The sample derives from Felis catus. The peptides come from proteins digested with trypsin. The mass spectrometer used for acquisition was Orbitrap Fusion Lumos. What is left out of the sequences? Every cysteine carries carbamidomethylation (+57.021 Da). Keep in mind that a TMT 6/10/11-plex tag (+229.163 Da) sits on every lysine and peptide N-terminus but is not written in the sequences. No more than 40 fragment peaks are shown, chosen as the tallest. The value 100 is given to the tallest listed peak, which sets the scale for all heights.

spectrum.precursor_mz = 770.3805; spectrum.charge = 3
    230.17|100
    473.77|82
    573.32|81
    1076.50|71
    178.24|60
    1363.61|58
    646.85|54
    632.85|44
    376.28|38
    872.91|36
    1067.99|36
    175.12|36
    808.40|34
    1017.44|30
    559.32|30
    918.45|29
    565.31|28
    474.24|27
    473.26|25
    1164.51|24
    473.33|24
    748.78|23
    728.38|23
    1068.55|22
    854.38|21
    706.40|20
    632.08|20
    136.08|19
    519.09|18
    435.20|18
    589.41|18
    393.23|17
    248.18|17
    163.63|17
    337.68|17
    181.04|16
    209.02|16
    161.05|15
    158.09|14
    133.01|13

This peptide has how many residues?
Number of residues: 14.

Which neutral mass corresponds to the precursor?
By the relation M = (m/z − 1.00728) × 3, M is 2308.120 Da.

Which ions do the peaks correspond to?
| m/z | ion |
|---|---|
| 136.08 | Imm-Y |
| 158.09 | y1-NH3 |
| 175.12 | y1 |
| 230.17 | intact tag |
| 435.20 | y3-NH3 |
| 473.77 | b4(2+) |
| 474.24 | b2 |
| 565.31 | y4 |
| 573.32 | b6(2+) |
| 646.85 | b7(2+) |
| 728.38 | b8(2+) |
| 808.40 | b9(2+) |
| 854.38 | y6 |
| 872.91 | b10(2+) |
| 918.45 | y12(2+) |
| 1017.44 | y7 |
| 1164.51 | y8 |
| 1363.61 | y10 |

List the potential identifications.
EDKDAQFYCELNYR (prob. 0.99)

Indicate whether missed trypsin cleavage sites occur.
Yes, 1: after K3.

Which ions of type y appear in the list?
y1, y4, y6, y7, y8, y10 and y12.

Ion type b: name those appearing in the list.
b2, b4, b6, b7, b8, b9 and b10.